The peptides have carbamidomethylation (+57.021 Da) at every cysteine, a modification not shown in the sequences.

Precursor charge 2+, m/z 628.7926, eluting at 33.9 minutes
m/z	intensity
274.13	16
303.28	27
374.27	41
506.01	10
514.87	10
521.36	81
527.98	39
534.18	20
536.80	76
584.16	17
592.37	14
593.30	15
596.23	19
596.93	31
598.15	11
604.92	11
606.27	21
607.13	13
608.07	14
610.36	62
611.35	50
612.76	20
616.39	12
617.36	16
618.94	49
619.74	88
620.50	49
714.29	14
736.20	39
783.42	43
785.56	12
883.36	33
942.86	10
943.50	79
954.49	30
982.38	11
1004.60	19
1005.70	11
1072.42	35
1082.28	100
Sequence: AIECYVM(ox)AQR
Probability: 0.99
Formula: C52H85N15O17S2; Calculated monoisotopic mass: 1255.5689 Da; Mass error: +1.4 ppm; Explained intensity: 54%; Protein: Clathrin heavy chain (Tb10.70.0830, Q38B01); Location: 632-641
What each peak is:
- 303.28: y2
- 374.27: y3
- 521.36: y4
- 783.42: y6
- 943.50: y7
- 1072.42: y8
- 536.80: y8^2
- 593.30: y9^2
- 736.20: b6
- 883.36: b7
- 954.49: b8
- 1082.28: b9
- 619.74: precursor-H2O^2

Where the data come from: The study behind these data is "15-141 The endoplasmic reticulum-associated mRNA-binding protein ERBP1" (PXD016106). This sample is of Trypanosoma brucei origin. Sample details: material: bloodstream-form cells, affinity-purified protein complexes; extract: tandem affinity purification eluate. The peptides result from digestion with trypsin. Instrument: LTQ Orbitrap, CID. Fragment tolerance: 0.5 m/z.